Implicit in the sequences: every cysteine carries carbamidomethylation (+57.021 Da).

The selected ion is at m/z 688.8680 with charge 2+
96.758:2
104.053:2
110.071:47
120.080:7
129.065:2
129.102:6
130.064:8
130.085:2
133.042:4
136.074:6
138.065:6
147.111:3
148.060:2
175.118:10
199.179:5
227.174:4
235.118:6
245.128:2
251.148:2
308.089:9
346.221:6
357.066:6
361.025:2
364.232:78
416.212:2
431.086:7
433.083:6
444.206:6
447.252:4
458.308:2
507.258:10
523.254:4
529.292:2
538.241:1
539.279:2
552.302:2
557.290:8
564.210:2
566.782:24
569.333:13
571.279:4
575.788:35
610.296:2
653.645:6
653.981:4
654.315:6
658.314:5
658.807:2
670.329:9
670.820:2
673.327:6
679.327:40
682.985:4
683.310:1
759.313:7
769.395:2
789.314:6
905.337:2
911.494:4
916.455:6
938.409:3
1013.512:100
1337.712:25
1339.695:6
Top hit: LLHPFVFGQYR [near certain]
Formula: C68H97N17O14
Measured neutral mass: 1375.721 Da
Order taken from the database: Q9-Y10
What each peak is:
| m/z | ion |
|---|---|
| 110.071 | imm. H |
| 120.080 | imm. F |
| 136.074 | imm. Y |
| 175.118 | y1 |
| 199.179 | a2 |
| 227.174 | b2 |
| 235.118 | int. HP |
| 245.128 | int. PF |
| 251.148 | int. LH |
| 346.221 | b3-H2O |
| 364.232 | b3 |
| 447.252 | b8-H2O^2 |
| 507.258 | y8^2 |
| 523.254 | y4 |
| 575.788 | y9^2 |
| 670.329 | y5 |
| 769.395 | y6 |
| 911.494 | b8 |
| 916.455 | y7 |
| 1013.512 | y8 |

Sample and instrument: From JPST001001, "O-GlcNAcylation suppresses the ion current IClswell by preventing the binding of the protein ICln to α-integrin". Biological source: Homo sapiens. The protease used was trypsin. Recorded on Q Exactive.